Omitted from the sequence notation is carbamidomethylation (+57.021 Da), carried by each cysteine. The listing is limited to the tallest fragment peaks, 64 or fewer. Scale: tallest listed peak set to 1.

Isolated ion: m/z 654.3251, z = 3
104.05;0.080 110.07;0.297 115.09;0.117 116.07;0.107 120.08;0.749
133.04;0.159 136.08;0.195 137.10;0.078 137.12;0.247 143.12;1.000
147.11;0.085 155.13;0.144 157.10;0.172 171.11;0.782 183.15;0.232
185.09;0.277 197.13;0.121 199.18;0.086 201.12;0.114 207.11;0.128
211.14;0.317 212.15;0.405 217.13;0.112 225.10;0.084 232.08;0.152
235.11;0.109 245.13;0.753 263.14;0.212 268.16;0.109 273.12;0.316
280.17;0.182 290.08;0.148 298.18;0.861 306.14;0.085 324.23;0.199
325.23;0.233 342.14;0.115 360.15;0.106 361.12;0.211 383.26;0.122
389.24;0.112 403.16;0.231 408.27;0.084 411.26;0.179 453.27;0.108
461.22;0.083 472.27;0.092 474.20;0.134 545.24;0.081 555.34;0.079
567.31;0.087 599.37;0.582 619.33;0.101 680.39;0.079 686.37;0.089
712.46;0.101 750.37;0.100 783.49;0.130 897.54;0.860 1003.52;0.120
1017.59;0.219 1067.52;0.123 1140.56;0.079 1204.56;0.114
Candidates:
1. VAACELLHSMVMFM(+15.99)LGK(+8.01) - confident
Mass error: +0.0 ppm
Intensity explained: 40%
Bonds covered: 9 of 16
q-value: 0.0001
Species: Homo sapiens
Neutral mass: 1959.953 Da
Order taken from the database: V1-A2, A3-L7, S9-V11
Peak assignments:
mz,ion
104.05,imm. M
110.07,imm. H
120.08,imm. F
133.04,imm. C(cam)
137.12,y1-H2O
143.12,a2
155.13,y1
171.11,b2
212.15,y2
325.23,y3
361.12,int. ACE
403.16,int. CEL
408.27,y4-CH4SO
472.27,y4
474.20,int. ACEL
555.34,y5-CH4SO
619.33,y5
686.37,y6-CH4SO
750.37,y6
1003.52,y9-CH4SO
1067.52,y9
1204.56,y10

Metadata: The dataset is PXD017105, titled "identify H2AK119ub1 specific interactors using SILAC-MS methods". Species of origin: Homo sapiens. Experimental condition: strain: HEK293T; material: nuclear extract pull-down; extract: mononucleosome pull-down, in-gel digest; bait: H2AK119ub1 mononucleosome and unmodified H2A mononucleosome mixed. Proteins were proteolysed with trypsin. Spectra from Q Exactive, fragmentation method HCD.